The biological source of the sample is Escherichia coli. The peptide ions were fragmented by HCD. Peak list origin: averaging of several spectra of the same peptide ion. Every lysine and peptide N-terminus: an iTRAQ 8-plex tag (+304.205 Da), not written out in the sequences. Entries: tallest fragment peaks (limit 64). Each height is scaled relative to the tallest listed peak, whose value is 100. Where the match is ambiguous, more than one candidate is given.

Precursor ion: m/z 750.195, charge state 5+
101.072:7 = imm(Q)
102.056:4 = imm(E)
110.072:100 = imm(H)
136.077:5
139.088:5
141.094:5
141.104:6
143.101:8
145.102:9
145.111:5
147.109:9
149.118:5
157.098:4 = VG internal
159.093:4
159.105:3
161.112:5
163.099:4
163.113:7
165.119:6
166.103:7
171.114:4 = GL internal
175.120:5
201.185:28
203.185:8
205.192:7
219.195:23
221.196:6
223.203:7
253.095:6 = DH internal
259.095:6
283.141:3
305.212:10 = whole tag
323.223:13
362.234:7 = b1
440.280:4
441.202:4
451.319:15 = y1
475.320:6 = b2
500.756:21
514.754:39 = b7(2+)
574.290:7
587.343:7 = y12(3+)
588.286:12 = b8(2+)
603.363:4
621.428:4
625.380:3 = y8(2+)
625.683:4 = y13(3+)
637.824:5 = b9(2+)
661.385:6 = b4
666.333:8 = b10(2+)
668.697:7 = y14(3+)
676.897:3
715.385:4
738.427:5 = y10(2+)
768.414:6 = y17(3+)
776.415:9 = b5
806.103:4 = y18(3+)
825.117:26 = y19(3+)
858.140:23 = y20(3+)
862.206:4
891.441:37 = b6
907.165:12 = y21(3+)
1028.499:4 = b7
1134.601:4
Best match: GLADDDHFVGLAIDEDRQPELTAERVEK [confident]
Modifications: only the fixed ones | Chemical formula: C148[13C]14H260N44[15N]2O55 | Calculated mass: 3745.9373 Da | Cleavages seen: 16 of 27 | Protein: Flavodoxin 1 (fldA, P61949) | Position in protein: 132-159 | Species: Escherichia coli | Residues whose order the peaks leave open: A3-D4, A12-D14, R17-Q18, P19-E20, L21-E27